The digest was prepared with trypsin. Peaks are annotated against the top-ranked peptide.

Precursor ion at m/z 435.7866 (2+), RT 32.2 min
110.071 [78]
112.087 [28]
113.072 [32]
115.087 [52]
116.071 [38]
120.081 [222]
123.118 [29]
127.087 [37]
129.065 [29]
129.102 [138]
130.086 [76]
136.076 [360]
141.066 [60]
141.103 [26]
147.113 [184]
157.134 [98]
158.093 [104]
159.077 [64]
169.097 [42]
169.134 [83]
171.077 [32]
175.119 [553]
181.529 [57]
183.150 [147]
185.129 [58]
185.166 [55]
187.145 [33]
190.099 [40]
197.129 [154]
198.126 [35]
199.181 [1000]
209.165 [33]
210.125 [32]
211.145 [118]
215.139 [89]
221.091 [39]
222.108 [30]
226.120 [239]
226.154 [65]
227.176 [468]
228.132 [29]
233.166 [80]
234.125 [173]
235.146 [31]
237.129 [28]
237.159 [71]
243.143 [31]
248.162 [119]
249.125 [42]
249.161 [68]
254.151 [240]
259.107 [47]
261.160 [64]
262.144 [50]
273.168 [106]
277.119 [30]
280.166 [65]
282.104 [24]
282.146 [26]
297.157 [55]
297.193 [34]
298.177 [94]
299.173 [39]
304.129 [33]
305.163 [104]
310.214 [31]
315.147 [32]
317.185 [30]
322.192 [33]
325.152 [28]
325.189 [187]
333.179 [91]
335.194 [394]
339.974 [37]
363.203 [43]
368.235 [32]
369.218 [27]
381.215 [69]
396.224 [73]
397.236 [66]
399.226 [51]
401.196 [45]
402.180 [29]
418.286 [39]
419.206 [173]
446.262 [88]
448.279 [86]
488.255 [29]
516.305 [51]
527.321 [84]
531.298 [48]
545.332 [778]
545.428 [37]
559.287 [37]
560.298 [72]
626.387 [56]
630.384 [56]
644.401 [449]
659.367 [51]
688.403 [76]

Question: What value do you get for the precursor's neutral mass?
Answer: Applying (m/z − 1.00728) × 2 yields 869.559 Da.

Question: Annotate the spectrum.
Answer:
147.113  y1
248.162  y2
335.194  y3
448.279  y4
545.332  y5
273.168  y5++
644.401  y6
227.176  b2
129.102  y1-H2O
130.086  y1-NH3
317.185  y3-H2O
527.321  y5-H2O
626.387  y6-H2O
209.165  b2-H2O
199.181  a2
280.166  int. PLS-H2O
298.177  int. PLS
310.214  int. IVP
399.226  int. PLST

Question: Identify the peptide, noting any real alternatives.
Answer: LIVPLSTK
ID confidence: 99%